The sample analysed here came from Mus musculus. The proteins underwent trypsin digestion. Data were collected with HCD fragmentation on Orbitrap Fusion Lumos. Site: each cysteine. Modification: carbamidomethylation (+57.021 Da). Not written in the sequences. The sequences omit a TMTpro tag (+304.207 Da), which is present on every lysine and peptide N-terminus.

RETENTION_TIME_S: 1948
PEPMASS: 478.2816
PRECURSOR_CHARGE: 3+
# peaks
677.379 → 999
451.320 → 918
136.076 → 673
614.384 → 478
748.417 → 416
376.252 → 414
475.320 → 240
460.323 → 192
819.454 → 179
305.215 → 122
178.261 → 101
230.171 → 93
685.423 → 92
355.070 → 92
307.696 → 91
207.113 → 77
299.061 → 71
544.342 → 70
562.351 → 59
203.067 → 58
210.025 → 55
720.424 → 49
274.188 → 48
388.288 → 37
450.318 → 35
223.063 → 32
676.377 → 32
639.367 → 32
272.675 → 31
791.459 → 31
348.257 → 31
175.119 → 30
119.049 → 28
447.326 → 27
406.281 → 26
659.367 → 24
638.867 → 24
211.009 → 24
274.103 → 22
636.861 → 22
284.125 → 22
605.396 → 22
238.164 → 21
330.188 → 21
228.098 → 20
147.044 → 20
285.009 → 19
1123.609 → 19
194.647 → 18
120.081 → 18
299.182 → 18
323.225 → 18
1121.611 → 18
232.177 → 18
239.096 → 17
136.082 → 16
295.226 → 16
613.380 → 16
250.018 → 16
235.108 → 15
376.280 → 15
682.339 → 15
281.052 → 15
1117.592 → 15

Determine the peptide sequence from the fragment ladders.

The precursor at m/z 478.2816 with charge 3+ has a neutral mass of 1431.823 Da.

The y series goes from the C-terminus, and its starting value is water plus a proton (19.018):
y1 451.320: +432.302 = K(+304.21)
y2 614.384: +163.064 = Y
y3 685.423: +71.039 = A
From the final y ion to the full peptide (MH+): 747.41 = residues not identified by this step

From a start of one proton (1.007), the b ions read from the N-terminal end:
b1 376.252: +375.245 = A with the terminal +304.21
b2 475.320: +99.068 = V
b3 562.351: +87.031 = S
b4 677.379: +115.028 = D
b5 748.417: +71.038 = A
b6 819.454: +71.037 = A
Between the last b ion and the whole peptide (MH+ - H2O): 595.37 = a gap that may be K(+304.21) + Y (this step gives no order)

The matching peptide is AVSDAAYK; 1431.822 Da is its calculated mass.

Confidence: almost certain
Peak labels:
m/z 451.320: y1
m/z 614.384: y2
m/z 307.696: y2++
m/z 685.423: y3
m/z 376.252: b1
m/z 475.320: b2
m/z 562.351: b3
m/z 677.379: b4
m/z 748.417: b5
m/z 819.454: b6
m/z 299.182: y2-NH3++
m/z 544.342: b3-H2O
m/z 659.367: b4-H2O
m/z 348.257: a1
m/z 447.326: a2
m/z 720.424: a5
m/z 791.459: a6
m/z 203.067: int(SD)
m/z 207.113: int(AY-CO)
m/z 235.108: int(AY)
m/z 274.103: int(SDA)
m/z 136.076: Imm-Y
m/z 305.215: tag ion